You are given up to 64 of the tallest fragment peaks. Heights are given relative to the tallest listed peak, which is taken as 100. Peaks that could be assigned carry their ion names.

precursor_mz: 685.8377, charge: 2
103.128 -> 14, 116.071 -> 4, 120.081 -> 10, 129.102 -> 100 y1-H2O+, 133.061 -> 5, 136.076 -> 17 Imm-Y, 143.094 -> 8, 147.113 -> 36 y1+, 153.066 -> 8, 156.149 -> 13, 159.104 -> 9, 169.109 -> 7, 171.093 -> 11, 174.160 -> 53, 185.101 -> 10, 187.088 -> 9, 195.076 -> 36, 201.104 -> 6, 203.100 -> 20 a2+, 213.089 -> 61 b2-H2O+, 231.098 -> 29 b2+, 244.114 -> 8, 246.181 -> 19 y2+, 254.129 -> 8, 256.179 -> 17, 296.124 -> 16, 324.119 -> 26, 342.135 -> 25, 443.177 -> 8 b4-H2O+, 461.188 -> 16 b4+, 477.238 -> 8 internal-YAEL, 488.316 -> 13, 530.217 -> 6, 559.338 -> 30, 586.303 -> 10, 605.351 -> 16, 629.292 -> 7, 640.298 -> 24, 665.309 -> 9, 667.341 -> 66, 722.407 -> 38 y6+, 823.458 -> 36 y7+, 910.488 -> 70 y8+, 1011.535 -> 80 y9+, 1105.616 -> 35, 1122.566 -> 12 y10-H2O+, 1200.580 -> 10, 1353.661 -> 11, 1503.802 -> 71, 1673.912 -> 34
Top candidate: (ac)-STETSTYAELVK, probability 0.99
Modified residues: acetylation on the N-terminus
Calculated monoisotopic mass: 1369.6613 Da
Precursor mass error: -0.3 ppm
Explained intensity: 46%
Bond coverage: 7 of 11
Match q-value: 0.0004
Neutral mass: 1369.661 Da

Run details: Protein digestion was performed with trypsin.